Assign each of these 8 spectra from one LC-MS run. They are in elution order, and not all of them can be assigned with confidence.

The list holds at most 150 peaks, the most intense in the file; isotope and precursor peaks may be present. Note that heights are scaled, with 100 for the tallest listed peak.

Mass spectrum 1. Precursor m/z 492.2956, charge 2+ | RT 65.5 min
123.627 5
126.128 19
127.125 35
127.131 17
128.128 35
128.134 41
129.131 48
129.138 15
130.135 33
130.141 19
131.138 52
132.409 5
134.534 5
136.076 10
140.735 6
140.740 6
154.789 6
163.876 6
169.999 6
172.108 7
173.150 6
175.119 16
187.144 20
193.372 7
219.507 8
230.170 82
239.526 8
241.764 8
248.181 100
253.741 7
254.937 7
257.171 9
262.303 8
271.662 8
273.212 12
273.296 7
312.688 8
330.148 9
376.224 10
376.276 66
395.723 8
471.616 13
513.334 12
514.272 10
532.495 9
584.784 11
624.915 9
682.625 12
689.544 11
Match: no confident match
Observed mass: 982.577 Da

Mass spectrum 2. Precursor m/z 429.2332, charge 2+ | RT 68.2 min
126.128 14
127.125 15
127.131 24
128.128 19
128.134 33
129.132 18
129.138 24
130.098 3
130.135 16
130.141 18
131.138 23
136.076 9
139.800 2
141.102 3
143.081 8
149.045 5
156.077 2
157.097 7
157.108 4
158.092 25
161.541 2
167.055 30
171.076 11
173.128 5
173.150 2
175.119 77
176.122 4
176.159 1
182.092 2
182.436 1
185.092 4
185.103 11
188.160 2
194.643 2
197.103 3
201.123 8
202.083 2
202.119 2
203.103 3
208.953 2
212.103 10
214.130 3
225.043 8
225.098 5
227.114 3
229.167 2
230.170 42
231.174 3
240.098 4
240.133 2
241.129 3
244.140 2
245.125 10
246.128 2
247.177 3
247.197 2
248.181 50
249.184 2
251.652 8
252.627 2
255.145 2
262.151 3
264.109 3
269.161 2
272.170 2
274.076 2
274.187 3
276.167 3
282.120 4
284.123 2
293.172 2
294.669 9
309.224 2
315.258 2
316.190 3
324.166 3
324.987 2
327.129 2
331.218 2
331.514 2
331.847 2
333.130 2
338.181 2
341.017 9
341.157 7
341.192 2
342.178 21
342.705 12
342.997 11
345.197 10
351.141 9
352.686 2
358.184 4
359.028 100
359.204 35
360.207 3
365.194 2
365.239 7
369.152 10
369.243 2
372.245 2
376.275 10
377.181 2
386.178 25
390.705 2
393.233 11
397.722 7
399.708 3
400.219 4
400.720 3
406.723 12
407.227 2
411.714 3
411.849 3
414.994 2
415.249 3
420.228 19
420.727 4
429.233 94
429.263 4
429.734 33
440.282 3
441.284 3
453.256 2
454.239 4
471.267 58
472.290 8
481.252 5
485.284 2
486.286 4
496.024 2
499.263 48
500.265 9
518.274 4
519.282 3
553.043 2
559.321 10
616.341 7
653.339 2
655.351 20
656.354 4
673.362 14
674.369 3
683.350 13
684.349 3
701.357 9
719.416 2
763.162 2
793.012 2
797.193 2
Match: unknown
Observed mass: 856.452 Da

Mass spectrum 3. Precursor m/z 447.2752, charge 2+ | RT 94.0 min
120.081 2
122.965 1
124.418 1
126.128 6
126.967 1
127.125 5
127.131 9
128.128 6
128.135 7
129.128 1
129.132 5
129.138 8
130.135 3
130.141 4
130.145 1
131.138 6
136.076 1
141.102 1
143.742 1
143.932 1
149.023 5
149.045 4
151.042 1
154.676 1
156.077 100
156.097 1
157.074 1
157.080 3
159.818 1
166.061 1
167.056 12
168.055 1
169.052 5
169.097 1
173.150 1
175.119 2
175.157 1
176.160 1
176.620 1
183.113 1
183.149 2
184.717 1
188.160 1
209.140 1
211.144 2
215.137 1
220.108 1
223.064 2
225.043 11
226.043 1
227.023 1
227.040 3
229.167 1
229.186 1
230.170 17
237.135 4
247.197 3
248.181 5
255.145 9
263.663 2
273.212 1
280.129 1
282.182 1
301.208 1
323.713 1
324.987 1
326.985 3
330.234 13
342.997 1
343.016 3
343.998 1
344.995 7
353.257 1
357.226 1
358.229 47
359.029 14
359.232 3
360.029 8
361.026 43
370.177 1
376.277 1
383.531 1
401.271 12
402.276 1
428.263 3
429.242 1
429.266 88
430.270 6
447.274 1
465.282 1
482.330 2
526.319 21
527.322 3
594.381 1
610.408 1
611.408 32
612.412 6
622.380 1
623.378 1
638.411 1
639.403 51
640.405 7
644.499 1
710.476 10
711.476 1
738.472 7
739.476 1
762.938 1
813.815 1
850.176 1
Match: unidentified
Observed mass: 892.536 Da

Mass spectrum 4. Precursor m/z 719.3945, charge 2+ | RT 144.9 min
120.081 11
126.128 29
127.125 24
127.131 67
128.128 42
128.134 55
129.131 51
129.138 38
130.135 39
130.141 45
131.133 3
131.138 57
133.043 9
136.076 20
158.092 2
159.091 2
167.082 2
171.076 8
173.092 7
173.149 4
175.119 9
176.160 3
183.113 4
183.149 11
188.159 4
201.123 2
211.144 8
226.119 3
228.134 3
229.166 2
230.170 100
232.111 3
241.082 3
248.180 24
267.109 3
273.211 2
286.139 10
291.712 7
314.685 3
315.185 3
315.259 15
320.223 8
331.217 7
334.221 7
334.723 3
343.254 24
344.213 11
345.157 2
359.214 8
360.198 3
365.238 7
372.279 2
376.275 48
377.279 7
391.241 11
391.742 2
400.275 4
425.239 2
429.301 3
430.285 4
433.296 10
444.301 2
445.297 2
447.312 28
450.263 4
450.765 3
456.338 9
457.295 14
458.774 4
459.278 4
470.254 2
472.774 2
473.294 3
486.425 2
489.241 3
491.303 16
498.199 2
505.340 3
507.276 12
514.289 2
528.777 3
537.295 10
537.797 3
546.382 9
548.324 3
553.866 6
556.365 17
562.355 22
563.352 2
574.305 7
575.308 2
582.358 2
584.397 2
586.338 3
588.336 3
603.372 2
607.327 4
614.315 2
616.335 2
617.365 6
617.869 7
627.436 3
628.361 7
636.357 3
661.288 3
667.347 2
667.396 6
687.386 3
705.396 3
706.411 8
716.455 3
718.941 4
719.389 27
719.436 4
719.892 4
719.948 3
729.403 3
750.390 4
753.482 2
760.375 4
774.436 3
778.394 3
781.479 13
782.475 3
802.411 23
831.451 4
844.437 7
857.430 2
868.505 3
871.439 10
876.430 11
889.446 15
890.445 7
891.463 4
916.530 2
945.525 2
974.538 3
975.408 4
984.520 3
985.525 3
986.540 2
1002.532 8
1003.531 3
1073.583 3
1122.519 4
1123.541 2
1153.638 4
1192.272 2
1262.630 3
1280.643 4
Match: none found
Observed mass: 1436.774 Da

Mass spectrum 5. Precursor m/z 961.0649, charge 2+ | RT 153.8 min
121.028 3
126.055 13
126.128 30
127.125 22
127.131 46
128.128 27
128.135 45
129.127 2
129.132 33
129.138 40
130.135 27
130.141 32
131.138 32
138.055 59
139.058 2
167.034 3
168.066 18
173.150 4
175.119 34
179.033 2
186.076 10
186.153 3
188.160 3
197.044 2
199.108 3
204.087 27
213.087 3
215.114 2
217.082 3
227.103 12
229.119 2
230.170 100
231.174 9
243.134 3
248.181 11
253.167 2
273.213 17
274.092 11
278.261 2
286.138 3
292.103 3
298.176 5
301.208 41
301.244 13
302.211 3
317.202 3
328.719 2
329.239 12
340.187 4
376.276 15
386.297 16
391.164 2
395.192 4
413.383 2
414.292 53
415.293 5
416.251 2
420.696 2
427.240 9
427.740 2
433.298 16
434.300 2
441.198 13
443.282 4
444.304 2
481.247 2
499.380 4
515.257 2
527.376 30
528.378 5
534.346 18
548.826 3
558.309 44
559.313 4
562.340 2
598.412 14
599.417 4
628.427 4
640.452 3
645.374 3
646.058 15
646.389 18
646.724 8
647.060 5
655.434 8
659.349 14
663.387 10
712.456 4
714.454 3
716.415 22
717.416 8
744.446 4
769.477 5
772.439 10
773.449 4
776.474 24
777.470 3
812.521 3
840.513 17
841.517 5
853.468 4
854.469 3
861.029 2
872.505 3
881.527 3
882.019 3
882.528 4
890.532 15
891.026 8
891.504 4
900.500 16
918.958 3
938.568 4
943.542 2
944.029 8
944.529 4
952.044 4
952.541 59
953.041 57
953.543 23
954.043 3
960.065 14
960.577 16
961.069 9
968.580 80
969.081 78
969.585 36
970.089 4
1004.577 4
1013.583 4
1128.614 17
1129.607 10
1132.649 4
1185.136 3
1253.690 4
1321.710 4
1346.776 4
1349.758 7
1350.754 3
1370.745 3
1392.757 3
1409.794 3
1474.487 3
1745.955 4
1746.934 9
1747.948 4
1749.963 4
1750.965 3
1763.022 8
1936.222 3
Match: unassigned
Observed mass: 1920.115 Da

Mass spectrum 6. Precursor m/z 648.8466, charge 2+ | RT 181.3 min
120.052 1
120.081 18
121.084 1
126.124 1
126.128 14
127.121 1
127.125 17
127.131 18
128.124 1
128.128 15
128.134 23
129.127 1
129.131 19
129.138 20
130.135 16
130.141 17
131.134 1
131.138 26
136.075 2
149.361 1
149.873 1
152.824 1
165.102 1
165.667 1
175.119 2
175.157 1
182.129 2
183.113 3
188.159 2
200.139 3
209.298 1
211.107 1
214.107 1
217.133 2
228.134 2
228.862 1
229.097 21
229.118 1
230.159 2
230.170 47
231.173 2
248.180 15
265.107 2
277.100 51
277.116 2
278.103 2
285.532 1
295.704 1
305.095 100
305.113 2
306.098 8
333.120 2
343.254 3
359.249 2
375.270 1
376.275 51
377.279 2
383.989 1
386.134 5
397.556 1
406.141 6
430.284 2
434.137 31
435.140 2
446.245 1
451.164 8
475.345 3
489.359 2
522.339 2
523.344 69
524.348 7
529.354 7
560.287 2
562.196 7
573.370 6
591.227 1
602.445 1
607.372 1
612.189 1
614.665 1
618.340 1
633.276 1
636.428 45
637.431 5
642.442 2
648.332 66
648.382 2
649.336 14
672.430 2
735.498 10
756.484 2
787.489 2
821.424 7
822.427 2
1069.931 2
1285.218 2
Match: no peptide assigned
Observed mass: 1295.679 Da

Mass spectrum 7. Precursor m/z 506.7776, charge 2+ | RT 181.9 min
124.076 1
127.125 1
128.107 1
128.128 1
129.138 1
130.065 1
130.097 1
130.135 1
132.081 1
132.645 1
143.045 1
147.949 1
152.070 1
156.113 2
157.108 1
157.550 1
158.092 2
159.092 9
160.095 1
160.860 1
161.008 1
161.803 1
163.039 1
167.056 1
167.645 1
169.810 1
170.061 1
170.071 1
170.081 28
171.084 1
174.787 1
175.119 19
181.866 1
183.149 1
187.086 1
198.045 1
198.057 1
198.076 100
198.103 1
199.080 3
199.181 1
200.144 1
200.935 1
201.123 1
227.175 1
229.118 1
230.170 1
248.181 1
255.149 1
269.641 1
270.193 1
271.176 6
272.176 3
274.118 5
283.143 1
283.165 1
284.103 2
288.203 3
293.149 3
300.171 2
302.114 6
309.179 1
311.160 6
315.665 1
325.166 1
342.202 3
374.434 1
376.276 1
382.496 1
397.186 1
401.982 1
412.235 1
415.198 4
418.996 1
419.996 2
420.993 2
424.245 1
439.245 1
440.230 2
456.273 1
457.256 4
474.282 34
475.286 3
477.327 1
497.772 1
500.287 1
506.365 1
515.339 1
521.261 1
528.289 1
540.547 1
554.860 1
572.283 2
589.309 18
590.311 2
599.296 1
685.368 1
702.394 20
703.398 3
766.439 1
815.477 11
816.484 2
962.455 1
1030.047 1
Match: no reliable match
Observed mass: 1011.541 Da

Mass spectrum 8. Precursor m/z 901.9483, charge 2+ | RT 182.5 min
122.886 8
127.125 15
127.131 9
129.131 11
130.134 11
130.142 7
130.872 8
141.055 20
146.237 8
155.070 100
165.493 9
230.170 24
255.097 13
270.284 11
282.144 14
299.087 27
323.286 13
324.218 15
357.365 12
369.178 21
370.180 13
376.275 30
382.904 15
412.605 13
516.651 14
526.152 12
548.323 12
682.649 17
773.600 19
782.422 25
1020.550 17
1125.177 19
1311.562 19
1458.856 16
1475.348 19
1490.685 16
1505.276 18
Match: none found
Observed mass: 1801.882 Da

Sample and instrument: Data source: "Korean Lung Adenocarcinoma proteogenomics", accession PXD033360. Material from Homo sapiens was analysed. Sample details: material: lung tissue; clinical group: never-smoker lung adenocarcinoma without EGFR or ALK alteration; extract: tryptic peptides, high-pH reversed-phase fraction, global proteome; fraction: 11. The peptides result from digestion with trypsin. Acquisition details: instrument Q Exactive, fragmentation HCD.